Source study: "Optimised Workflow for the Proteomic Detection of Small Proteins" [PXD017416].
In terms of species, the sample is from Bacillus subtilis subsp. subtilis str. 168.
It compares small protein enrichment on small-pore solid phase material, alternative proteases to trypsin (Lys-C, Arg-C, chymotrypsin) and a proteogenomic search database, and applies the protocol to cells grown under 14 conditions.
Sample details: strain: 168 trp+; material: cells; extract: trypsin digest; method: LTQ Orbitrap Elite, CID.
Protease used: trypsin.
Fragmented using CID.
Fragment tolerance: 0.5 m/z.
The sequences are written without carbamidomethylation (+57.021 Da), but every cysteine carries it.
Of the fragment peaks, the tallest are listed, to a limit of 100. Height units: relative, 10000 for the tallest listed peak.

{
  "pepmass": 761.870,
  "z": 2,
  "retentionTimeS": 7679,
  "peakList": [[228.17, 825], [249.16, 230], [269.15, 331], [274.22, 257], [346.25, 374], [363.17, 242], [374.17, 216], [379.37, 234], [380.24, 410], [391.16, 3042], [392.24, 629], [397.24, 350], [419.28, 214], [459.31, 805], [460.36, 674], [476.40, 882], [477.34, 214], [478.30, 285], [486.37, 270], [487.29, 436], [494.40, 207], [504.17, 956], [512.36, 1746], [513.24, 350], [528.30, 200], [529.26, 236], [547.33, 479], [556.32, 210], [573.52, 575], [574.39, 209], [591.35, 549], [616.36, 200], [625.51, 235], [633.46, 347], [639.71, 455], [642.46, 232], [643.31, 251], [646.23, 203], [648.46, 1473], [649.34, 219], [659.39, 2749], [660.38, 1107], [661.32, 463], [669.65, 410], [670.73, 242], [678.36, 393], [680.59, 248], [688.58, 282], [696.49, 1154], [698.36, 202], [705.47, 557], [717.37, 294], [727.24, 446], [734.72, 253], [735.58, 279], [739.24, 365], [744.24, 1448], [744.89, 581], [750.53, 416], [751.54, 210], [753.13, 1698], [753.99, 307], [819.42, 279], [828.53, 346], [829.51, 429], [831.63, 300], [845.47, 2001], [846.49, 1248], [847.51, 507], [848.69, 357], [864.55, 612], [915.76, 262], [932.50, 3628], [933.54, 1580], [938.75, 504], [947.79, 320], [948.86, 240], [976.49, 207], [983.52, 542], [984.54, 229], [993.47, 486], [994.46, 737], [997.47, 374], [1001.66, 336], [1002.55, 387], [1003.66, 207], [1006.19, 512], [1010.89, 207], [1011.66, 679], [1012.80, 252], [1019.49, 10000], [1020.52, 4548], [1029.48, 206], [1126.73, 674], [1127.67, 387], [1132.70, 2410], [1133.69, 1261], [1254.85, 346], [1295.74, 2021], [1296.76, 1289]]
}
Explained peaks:
  269.15 y2
  397.24 y3
  512.36 y4
  659.39 y5
  845.47 y6
  932.50 y7
  1019.49 y8
  1132.70 y9
  1295.74 y10
  648.46 y10++
  228.17 b2
  391.16 b3
  504.17 b4
  591.35 b5
  678.36 b6
  864.55 b7
  1011.66 b8
  1126.73 b9
  379.37 y3-H2O
  380.24 y3-NH3
  494.40 y4-H2O
  1002.55 y8-NH3
  374.17 b3-NH3
  486.37 b4-H2O
  487.29 b4-NH3
  573.52 b5-H2O
  993.47 b8-H2O
  994.46 b8-NH3
  363.17 a3
  476.40 a4
  696.49 b11++ or y11-H2O++
  753.13 p-H2O++
  392.24 b3 M+1
  513.24 y4 M+1
  933.54 y7 M+1
  1003.66 y8-NH3 M+1
  1012.80 b8 M+1
  1020.52 y8 M+1
  1127.67 b9 M+1
  1133.69 y9 M+1
  1296.76 y10 M+1
Top candidate: LNYISSWFDQHL
Confidence: 0.99
Other contenders: none found
PTMs: none
Chemical formula: C72H99N17O20
Calculated monoisotopic mass: 1521.7252 Da
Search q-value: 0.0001
Protein: Uncharacterized peptidase YuxL (yuxL, P39839)
Taxon: Bacillus subtilis
Observed mass: 1521.725 Da
Residues the ladder does not order: L1-N2, H11-L12